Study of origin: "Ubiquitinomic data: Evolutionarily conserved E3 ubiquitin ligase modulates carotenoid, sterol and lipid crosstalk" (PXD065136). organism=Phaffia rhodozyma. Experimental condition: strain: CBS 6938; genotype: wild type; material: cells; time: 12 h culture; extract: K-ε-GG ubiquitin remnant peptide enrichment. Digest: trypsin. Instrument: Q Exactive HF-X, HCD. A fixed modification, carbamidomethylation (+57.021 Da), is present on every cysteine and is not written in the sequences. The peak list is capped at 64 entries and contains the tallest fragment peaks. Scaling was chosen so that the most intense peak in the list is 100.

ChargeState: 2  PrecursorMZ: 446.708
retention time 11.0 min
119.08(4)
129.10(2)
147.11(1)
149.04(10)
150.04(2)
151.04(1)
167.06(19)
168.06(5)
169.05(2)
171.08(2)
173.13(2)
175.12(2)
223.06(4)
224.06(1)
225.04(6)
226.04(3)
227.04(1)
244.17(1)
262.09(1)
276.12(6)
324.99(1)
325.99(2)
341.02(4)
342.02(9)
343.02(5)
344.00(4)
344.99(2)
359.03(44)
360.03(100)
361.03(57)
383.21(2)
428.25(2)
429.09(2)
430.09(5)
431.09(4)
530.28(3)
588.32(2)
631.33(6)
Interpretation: TCTFAHR
Match probability: 0.90
Cleavages seen: 4 of 6 | Precursor neutral mass: 891.401 Da
Annotation:
175.12 → y1
262.09 → b2
383.21 → y3
530.28 → y4
631.33 → y5